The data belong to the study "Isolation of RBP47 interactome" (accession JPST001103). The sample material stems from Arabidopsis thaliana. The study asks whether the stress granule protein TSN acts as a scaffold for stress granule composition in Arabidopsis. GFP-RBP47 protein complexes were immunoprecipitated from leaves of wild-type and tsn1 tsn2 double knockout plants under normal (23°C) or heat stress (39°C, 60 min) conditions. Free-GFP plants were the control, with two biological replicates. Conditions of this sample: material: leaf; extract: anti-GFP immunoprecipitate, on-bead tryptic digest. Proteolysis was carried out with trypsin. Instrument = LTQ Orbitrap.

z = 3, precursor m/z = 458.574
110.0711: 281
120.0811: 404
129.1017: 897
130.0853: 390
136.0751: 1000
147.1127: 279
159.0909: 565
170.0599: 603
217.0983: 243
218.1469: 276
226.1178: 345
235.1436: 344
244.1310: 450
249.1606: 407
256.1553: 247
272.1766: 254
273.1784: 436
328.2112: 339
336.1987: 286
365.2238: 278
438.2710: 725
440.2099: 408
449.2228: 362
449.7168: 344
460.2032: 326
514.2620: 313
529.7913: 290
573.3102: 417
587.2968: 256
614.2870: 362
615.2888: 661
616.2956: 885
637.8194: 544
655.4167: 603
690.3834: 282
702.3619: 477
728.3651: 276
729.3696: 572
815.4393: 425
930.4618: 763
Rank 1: VTDKDLEAHFAK 0.99
Modifications: none
Formula: C61H96N16O20
Bond coverage: 10 of 11
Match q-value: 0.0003
Neutral mass: 1372.700 Da
Order taken from the database: A8-H9
Assignments:
129.1017	y1-H2O
930.4618	y8
637.8194	y11²⁺
702.3619	y6
815.4393	y7
573.3102	y5
120.0811	immonium F
130.0853	y1-NH3
460.2032	internal TDKD
529.7913	y9²⁺
110.0711	immonium H
147.1127	y1
365.2238	y3
218.1469	y2
587.2968	y10²⁺